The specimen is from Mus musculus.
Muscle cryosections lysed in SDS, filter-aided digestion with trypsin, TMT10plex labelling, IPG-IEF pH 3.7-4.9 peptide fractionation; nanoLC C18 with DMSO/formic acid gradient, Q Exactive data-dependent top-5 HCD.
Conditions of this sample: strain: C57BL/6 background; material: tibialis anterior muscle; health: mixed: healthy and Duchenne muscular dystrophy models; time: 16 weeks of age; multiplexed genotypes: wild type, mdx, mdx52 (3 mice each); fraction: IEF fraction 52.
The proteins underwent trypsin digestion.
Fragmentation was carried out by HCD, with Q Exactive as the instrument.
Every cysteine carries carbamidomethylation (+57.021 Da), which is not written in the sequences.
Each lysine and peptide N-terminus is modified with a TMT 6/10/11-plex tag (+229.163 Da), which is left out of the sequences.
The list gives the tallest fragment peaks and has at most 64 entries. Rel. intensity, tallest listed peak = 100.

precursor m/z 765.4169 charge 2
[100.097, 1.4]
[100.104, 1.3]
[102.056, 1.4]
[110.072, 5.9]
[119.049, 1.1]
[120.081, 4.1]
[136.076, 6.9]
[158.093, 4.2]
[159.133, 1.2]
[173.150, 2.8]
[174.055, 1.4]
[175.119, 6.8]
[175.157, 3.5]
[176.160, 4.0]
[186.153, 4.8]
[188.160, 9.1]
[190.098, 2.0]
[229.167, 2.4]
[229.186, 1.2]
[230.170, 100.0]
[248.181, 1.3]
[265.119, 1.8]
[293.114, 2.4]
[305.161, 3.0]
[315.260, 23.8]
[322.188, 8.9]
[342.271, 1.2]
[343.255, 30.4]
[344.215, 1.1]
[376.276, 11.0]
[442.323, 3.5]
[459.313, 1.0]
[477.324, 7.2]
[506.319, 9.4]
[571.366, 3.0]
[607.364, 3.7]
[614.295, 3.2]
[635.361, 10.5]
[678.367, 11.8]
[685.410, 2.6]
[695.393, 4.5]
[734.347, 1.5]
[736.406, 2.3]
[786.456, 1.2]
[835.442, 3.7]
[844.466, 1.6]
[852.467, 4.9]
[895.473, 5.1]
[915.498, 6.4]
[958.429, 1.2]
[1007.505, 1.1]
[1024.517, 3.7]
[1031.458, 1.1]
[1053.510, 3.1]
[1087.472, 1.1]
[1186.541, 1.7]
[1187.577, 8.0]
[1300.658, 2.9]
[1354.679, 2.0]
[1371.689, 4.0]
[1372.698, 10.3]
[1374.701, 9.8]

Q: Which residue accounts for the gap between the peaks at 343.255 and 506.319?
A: Spacing 163.064 -> tyrosine (Y), residue mass 163.063.

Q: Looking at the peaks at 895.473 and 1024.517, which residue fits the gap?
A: The interval measures 129.044 and matches glutamate (E), residue mass 129.043.

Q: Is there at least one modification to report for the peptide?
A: Yes. Reportable: dioxidation on W6.

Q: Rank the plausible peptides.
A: IYEEAW[Dioxidation]TK, 90%

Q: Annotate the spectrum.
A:
376.276: y1
477.324: y2
695.393: y3
895.473: y5
1024.517: y6
1187.577: y7
343.255: b1
506.319: b2
635.361: b3
835.442: b5
1053.510: b6
459.313: y2-H2O
678.367: y3-NH3
315.260: a1
607.364: a3
102.056: E immonium
136.076: Y immonium
230.170: tag ion

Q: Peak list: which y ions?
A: y1, y2, y3, y5, y6 and y7.

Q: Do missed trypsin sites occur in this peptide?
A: The peptide contains none.